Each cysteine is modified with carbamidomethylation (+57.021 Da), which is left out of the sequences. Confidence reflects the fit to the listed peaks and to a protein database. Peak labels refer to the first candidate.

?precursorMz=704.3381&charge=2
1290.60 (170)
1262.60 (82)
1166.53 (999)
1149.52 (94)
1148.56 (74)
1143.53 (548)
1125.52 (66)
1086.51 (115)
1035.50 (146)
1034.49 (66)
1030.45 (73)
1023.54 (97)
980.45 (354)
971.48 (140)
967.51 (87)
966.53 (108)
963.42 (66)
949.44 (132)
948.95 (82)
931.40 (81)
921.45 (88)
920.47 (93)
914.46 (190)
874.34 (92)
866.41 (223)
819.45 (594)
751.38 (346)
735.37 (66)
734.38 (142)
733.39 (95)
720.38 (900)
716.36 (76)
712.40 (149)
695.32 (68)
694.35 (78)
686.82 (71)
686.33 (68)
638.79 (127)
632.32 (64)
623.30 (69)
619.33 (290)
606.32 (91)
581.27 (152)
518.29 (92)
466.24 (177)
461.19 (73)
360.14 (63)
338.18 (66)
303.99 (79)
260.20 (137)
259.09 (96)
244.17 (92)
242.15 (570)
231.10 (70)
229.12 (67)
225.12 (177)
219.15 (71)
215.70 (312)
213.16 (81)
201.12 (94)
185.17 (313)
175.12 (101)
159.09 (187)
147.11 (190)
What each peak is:
y1 +R 175.12
y2 +Y 338.18
y3 +Q 466.24
y4 +D 581.27
y5 +L 694.35
y6 +G 751.38
y7 +D 866.41
y8 +N 980.45
y9 +W 1166.53
b2 +IQ 242.15
y8-17 963.42
y10-18^2+ 638.79
b2-17 225.12
imm W 159.09
ID: IQWNDGLDQYR, near certain
Intensity explained: 33%; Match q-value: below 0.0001; Protein's organism: Bos taurus; Observed mass: 1406.662 Da
Apparently also in the isolation window: IVDRIDSDGDGFVTTEELK/3 at m/z 703.68, with y1 147.11, b2 213.16, y2 260.20, y4 518.29, y5 619.33, b6 712.40, y6 720.38, y7 819.45, b8 914.46, b9 971.48, y9 1023.54, b10 1086.51, b11 1143.53, b12 1290.60

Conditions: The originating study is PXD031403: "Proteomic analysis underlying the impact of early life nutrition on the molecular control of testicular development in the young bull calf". Species of origin: Bos taurus. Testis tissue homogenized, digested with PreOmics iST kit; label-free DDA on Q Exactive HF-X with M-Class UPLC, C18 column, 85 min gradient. Recorded for this sample: material: testes parenchyma. Cleaved with trypsin. Fragmentation method: HCD.